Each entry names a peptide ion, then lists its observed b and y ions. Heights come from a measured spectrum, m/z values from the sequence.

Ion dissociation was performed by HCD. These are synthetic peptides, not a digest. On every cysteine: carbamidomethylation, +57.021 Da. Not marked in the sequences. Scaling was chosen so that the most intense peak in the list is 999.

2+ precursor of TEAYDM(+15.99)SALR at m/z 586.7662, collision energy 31
175.119: 176 y1+; 231.098: 999 b2+; 288.203: 86 y2+; 302.135: 430 b3+; 354.671: 41 y6++; 359.240: 63 y3+
436.203: 99 y7++; 446.272: 113 y4+; 471.721: 93 y8++; 593.308: 170 y5+; 708.334: 502 y6+; 871.398: 419 y7+
942.435: 760 y8+; 1071.478: 42 y9+

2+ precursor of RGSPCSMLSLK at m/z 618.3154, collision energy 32
147.113: 994 y1+; 214.130: 11 b2+; 260.197: 541 y2+; 279.626: 11 b5++; 301.162: 89 b3+; 323.142: 114 b6++
347.229: 580 y3+; 388.663: 132 b7++; 445.205: 152 b8++; 460.313: 166 y4+; 468.238: 23 y8++; 488.721: 258 b9++
545.263: 10 b10++; 558.245: 131 b5+; 591.353: 41 y5+; 645.277: 545 b6+; 678.385: 48 y6+; 776.318: 910 b7+
889.402: 622 b8+; 935.469: 56 y8+; 976.434: 999 b9+; 1022.501: 17 y9+; 1079.522: 50 y10+; 1089.518: 660 b10+

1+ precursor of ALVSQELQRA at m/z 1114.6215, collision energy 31
185.128: 81 b2+; 246.156: 47 y2+; 284.197: 87 b3+; 487.299: 198 y4+; 628.330: 190 b6+; 741.414: 58 b7+
869.473: 81 b8+; 1025.574: 259 b9+; 1043.584: 999 y9+

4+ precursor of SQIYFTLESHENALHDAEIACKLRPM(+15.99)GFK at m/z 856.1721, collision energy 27
147.113: 32 y1+; 216.098: 999 b2+; 329.182: 329 b3+; 492.245: 58 b4+; 595.291: 30 y5+; 596.968: 43 y15+++
733.386: 44 y12++; 768.905: 40 y13++; 814.067: 108 y21+++; 826.418: 95 y14++; 894.776: 72 y23+++; 894.948: 49 y15++
928.458: 237 y24+++; 977.481: 464 y25+++; 1031.836: 561 y26+++; 1044.030: 47 y18++; 1069.520: 445 b9+; 1069.530: 445 y27+++
1092.525: 44 b28+++; 1108.551: 39 y19++; 1220.597: 50 y21++; 1285.118: 52 y22++

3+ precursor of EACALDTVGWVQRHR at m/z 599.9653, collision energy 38
175.119: 555 y1+; 201.087: 73 b2+; 298.672: 12 y4++; 312.178: 137 y2+; 348.207: 12 y5++; 361.118: 78 b3+
432.155: 11 b4+; 441.246: 39 y6++; 468.279: 13 y3+; 469.757: 168 y7++; 519.291: 122 y8++; 569.815: 999 y9++
596.338: 26 y4+; 627.329: 844 y10++; 683.871: 732 y11++; 695.406: 30 y5+; 719.389: 767 y12++; 799.404: 283 y13++
834.923: 38 y14++; 881.485: 24 y6+; 938.507: 63 y7+; 1037.575: 19 y8+; 1138.623: 8 y9+; 1253.650: 10 y10+

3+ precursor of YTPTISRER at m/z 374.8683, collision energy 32
175.119: 154 y1+; 230.635: 3 y3++; 265.118: 66 b2+; 274.151: 25 y4++; 304.162: 26 y2+; 330.693: 97 y5++
381.217: 369 y6++; 429.743: 999 y7++; 460.263: 6 y3+; 480.267: 71 y8++; 547.295: 27 y4+; 660.379: 25 y5+
761.426: 36 y6+; 858.479: 1 y7+

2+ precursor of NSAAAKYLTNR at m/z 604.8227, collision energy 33
175.119: 94 y1+; 202.082: 516 b2+; 273.119: 471 b3+; 289.162: 46 y2+; 344.156: 339 b4+; 390.210: 161 y3+
397.730: 83 y6++; 415.194: 96 b5+; 433.248: 77 y7++; 468.767: 199 y8++; 503.294: 318 y4+; 504.285: 383 y9++
543.289: 10 b6+; 547.801: 342 y10++; 666.357: 999 y5+; 706.352: 67 b7+; 794.452: 580 y6+; 819.436: 22 b8+
865.489: 751 y7+; 920.484: 14 b9+; 936.526: 669 y8+; 1007.563: 253 y9+; 1094.595: 29 y10+

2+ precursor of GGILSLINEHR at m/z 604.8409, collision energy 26
115.050: 2 b2+; 175.119: 121 y1+; 228.134: 711 b3+; 312.178: 158 y2+; 334.677: 15 y5++; 341.218: 188 b4+
391.219: 38 y6++; 428.250: 151 b5+; 434.735: 242 y7++; 441.220: 71 y3+; 491.277: 578 y8++; 541.334: 92 b6+
547.819: 999 y9++; 555.263: 349 y4+; 576.330: 32 y10++; 654.419: 30 b7+; 668.347: 370 y5+; 768.461: 5 b8+
781.432: 193 y6+; 868.464: 512 y7+; 897.504: 10 b9+; 981.548: 132 y8+; 1034.563: 22 b10+; 1094.632: 4 y9+

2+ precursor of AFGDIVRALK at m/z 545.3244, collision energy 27
147.113: 221 y1+; 219.113: 416 b2+; 260.197: 44 y2+; 276.134: 91 b3+; 331.234: 33 y3+; 350.247: 30 y6++
380.211: 25 b7++; 391.161: 183 b4+; 407.761: 36 y7++; 415.730: 72 b8++; 436.272: 340 y8++; 472.272: 19 b9++
487.335: 114 y4+; 504.245: 53 b5+; 509.806: 590 y9++; 586.404: 267 y5+; 603.314: 17 b6+; 699.488: 230 y6+
759.415: 46 b7+; 814.515: 123 y7+; 830.452: 109 b8+; 871.536: 999 y8+; 943.536: 278 b9+; 1018.604: 24 y9+

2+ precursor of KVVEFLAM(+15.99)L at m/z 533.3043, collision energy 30
132.102: 251 y1+; 228.171: 74 b2+; 279.137: 654 y2+; 327.239: 135 b3+; 350.174: 255 y3+; 358.721: 95 b6++
394.239: 204 b7++; 456.282: 96 b4+; 463.258: 84 y4+; 467.757: 116 b8++; 603.350: 210 b5+; 610.327: 50 y5+
716.434: 433 b6+; 739.370: 18 y6+; 787.471: 999 b7+; 838.438: 9 y7+; 934.507: 240 b8+

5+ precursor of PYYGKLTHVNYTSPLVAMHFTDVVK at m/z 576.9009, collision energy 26
147.113: 156 y1+; 173.128: 30 y3++; 246.181: 57 y2+; 261.123: 164 b2+; 345.250: 72 y3+; 382.871: 15 y10+++
391.873: 112 b10+++; 423.229: 92 y7++; 424.187: 34 b3+; 446.228: 56 b11+++; 452.916: 999 y12+++; 460.277: 15 y4+
479.910: 145 b12+++; 480.751: 64 b8++; 481.927: 91 y13+++; 488.750: 86 y8++; 508.921: 49 b13+++; 524.268: 227 y9++
530.285: 72 b9++; 541.272: 11 b14+++; 561.324: 57 y5+; 573.802: 618 y10++; 587.306: 287 b10++; 609.303: 22 b5+
630.344: 263 y11++; 668.838: 266 b11++; 678.871: 976 y12++; 708.393: 115 y6+; 719.362: 156 b12++; 720.370: 66 y19+++
722.387: 368 y13++; 722.387: 368 b6+; 762.878: 259 b13++; 772.911: 55 y14++; 845.452: 87 y7+; 854.442: 31 y15++
867.946: 33 b15++; 976.492: 52 y8+; 1047.529: 69 y9+; 1059.562: 15 b9+; 1146.598: 29 y10+

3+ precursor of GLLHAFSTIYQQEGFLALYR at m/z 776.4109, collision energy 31
171.113: 57 b2+; 175.119: 195 y1+; 284.197: 21 b3+; 338.182: 199 y2+; 421.256: 86 b4+; 451.266: 184 y3+
470.766: 26 b9++; 492.293: 179 b5+; 522.303: 442 y4+; 552.298: 215 b10++; 635.388: 329 y5+; 639.361: 211 b6+
680.356: 48 b12++; 726.393: 114 b7+; 773.388: 30 b14++; 782.456: 186 y6+; 801.420: 18 y13++; 827.441: 254 b8+
839.477: 999 y7+; 940.525: 413 b9+; 968.520: 604 y8+; 1096.579: 527 y9+; 1103.588: 257 b10+; 1224.637: 161 y10+
1231.647: 113 b11+; 1359.706: 26 b12+; 1387.700: 57 y11+